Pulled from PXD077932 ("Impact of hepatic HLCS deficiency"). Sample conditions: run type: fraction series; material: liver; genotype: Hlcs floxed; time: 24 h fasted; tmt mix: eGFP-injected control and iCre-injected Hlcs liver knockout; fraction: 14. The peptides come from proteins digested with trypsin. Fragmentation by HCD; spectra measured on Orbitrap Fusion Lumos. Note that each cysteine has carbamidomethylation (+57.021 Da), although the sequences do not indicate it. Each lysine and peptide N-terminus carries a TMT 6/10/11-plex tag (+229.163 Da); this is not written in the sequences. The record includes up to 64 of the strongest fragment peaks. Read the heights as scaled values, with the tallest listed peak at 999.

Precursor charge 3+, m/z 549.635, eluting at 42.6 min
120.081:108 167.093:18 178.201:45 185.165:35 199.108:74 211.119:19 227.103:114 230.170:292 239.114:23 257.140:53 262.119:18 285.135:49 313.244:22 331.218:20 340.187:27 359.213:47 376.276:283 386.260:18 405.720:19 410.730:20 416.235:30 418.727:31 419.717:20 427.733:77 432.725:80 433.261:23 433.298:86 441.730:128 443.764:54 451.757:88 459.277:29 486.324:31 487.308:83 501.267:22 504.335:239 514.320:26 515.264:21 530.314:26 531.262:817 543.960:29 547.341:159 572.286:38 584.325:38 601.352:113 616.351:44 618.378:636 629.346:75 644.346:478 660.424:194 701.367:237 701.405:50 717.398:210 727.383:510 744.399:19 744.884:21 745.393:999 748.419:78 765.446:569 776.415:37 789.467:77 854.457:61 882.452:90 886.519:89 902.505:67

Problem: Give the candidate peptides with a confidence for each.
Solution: EGDLTHFNQK, probability 99%

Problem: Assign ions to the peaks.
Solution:
b5 745.393
b3 531.262
y3 618.378
y4 765.446
b5-H2O 727.383
b4 644.346
tag ion 230.170
y1 376.276
y2 504.335
a5 717.398
b6²⁺ 441.730
y3-NH3 601.352
imm. F 120.081
b6 882.452
y5²⁺ 451.757
y2-NH3 487.308
b6-H2O²⁺ 432.725
y4-NH3 748.419
y5 902.505
a6 854.457
internal HF-CO 257.140
internal HF 285.135
b1 359.213
a4 616.351
b8²⁺ 572.286
y2-H2O 486.324
b2 416.235
precursor-NH3³⁺ 543.960
internal TH 239.114
b7²⁺ 515.264
a1 331.218
internal TH-CO 211.119
internal FN 262.119

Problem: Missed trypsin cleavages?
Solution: Zero.

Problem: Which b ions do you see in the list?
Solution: b1, b2, b3, b4, b5, b6, b7 and b8.

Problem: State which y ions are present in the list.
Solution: y1, y2, y3, y4 and y5.